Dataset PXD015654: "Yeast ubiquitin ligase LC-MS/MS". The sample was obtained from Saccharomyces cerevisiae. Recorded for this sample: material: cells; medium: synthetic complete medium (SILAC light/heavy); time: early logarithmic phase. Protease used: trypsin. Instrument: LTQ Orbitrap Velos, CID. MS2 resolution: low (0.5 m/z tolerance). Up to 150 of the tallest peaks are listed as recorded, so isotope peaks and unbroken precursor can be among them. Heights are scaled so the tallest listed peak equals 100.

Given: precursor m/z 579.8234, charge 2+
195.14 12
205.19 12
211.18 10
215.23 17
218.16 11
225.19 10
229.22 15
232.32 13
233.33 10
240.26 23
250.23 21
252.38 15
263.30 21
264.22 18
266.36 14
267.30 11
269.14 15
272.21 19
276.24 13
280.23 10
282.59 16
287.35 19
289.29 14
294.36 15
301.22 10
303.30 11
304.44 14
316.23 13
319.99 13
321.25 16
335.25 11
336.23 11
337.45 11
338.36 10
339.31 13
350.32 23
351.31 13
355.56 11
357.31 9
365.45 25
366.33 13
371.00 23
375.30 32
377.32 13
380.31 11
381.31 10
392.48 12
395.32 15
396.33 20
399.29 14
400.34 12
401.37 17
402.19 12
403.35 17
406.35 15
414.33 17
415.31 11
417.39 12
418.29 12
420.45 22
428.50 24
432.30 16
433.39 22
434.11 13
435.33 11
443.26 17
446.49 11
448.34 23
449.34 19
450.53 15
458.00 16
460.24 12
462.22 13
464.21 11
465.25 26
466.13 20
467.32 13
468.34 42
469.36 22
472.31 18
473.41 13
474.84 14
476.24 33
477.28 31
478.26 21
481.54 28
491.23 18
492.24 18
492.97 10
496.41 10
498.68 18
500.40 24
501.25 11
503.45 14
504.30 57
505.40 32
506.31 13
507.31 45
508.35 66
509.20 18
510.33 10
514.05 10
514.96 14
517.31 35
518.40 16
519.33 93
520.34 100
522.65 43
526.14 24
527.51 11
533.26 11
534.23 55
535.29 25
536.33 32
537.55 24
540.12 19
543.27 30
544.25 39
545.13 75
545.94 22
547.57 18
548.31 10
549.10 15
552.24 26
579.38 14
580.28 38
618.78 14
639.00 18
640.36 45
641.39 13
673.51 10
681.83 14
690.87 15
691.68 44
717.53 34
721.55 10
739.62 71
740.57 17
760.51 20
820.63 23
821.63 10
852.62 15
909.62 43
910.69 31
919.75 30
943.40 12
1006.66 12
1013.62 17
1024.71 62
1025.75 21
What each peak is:
240.26 y2
339.31 y3
468.34 y4
640.36 y6
739.62 y7
852.62 y8
909.62 y9
1024.71 y10
250.23 b2
420.45 b4
519.33 b5
820.63 b8
919.75 b9
1006.66 b10
232.32 b2-H2O
289.29 b3-H2O
403.35 b4-NH3
673.51 b7-H2O
641.39 y6 iso1
740.57 y7 iso1
821.63 b8 iso1
910.69 y9 iso1
1025.75 y10 iso1
Suggested sequence: K(+6.02)DGIVGDEVSK(+6.02)
Confidence: 99%
Competing matches: -
Calculated monoisotopic mass: 1157.6331 Da; Error: -0.7 ppm; Intensity explained: 21%; Backbone bonds with an ion: 9 of 10; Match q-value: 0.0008; Protein: Peroxisomal membrane protein PEX14 (PEX14, P53112); Order not fixed by the main ion series: G6-D7